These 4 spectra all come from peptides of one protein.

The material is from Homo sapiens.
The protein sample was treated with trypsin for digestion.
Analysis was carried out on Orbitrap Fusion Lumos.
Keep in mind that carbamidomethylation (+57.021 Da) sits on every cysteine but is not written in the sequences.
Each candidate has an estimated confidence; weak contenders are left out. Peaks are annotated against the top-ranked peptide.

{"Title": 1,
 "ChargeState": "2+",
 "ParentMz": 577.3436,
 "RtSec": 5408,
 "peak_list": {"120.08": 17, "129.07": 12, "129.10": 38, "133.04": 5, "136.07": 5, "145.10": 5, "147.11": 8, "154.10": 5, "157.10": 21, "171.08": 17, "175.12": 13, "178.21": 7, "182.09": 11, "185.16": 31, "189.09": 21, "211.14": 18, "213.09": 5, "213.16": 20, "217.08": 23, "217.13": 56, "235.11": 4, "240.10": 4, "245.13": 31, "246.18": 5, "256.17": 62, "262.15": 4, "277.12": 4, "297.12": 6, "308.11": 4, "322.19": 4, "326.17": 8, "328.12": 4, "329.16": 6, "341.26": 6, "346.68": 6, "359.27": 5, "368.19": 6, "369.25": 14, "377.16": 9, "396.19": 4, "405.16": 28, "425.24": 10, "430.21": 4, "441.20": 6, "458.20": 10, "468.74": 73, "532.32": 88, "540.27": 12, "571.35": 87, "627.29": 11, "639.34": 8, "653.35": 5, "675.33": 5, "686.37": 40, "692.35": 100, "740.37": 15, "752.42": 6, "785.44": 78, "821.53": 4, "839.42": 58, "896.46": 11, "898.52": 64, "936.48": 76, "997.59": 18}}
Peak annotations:
y1 +K	147.11
y2 +V	246.18
y3 +L	359.27
y5 +PD	571.35
y6 +D	686.37
y7 +V	785.44
y8 +L	898.52
y9 +V	997.59
b2 +GV	157.10
b3 +V	256.17
b4 +L	369.25
y3-H2O	341.26
a2	129.10
internal PDL	326.17
internal DPD	328.12
internal LVDP	425.24
internal DPDL	441.20
Putative peptide: GVVLVDPDLVK
Conf.: confident, 99%
Other contenders: nothing close

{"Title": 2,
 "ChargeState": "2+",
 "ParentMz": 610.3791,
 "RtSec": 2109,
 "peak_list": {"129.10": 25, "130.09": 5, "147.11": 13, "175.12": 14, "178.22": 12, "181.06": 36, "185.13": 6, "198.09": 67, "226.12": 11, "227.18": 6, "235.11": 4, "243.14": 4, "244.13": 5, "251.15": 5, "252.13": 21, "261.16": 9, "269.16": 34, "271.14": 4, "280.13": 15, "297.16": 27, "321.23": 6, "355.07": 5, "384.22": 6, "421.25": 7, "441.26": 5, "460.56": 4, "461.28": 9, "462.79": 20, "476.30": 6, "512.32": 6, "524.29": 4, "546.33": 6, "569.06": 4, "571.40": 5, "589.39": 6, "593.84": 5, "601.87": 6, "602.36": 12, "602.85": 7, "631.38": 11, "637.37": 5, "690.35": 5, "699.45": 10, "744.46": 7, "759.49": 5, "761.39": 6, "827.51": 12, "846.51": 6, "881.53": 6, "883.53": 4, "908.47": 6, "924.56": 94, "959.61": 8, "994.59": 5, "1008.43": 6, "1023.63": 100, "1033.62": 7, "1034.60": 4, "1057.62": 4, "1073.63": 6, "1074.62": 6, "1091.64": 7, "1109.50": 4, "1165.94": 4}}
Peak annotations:
y1 +K	147.11
y2 +N	261.16
y4 +SL	461.28
y6 +AV	631.38
y7 +L	744.46
y8 +H	881.53
y8++	441.26
y9 +L	994.59
y10 +P	1091.64
y10++	546.33
b4	476.30
b5 +L	589.39
b7 +AV	759.49
b8 +S	846.51
b9 +L	959.61
b10 +N	1073.63
y1-H2O	129.10
y1-NH3	130.09
y2-NH3	244.13
y10-NH3	1074.62
b3-H2O	321.23
prec-NH3++	601.87
Putative peptide: KPLHLAVSLNK
Conf.: confident, 99%
Other contenders: nothing close

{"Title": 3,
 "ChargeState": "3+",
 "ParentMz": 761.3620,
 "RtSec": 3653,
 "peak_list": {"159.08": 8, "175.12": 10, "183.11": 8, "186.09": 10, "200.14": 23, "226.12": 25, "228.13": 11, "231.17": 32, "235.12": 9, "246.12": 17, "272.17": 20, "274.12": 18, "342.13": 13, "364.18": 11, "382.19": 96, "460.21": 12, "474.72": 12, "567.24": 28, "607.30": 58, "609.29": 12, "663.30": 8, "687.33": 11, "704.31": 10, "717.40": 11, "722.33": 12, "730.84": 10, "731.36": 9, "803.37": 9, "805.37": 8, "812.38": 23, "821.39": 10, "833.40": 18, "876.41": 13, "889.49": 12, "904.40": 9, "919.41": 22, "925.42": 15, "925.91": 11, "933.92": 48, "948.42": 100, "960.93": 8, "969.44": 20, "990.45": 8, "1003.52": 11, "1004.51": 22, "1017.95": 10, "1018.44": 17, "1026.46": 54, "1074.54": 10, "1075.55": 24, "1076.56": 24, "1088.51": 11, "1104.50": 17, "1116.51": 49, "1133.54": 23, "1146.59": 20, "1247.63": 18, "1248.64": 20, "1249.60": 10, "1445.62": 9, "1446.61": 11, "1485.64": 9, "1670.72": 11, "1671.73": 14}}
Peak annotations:
y2 +LV	231.17
b3 +LMH	382.19
b5 +PQ	607.30
b7 +PE	833.40
b8 +D	948.42
b8++	474.72
b10 +PA	1116.51
b12++ +KE	687.33
b13++ +S	730.84
b14++ +Y	812.38
b15++ +Q	876.41
b16++ +D	933.92
b17++ +A	969.44
b18++ +N	1026.46
y7-NH3	805.37
b3-H2O	364.18
b13-NH3++	722.33
b14-H2O++	803.37
b17-NH3++	960.93
b18-NH3++	1017.95
internal AN	186.09
internal AK	200.14
internal PQ	226.12
internal NL	228.13
internal HP	235.12
internal PED	342.13
internal PQPED	567.24
Putative peptide: LMHPQPEDPAKESYQDANLV
Conf.: confident, 99%
Other contenders: nothing close

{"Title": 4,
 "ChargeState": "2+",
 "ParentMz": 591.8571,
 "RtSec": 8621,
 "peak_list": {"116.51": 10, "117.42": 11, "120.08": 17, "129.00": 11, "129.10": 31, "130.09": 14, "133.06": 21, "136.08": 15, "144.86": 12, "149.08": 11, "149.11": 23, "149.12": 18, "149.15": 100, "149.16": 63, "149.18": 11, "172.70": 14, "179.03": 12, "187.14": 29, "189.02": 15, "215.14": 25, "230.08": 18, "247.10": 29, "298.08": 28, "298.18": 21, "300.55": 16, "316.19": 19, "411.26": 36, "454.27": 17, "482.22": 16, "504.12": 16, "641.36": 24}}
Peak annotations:
y1 +N	133.06
y2 +N	247.10
y6	641.36
b2 +TL	215.14
b3 +T	316.19
y2-NH3	230.08
b3-H2O	298.18
b4-H2O	411.26
a2	187.14
Putative peptide: TLTLLPLLANN
Conf.: confident, 99%
Other contenders: nothing close

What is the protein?
S-arrestin (SAG, P10523).

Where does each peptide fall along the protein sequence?
GVVLVDPDLVK (47-57), KPLHLAVSLNK (205-215), TLTLLPLLANN (281-291), LMHPQPEDPAKESYQDANLV (359-378).

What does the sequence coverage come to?
The coverage comes to 53 of 405 residues, or 13%.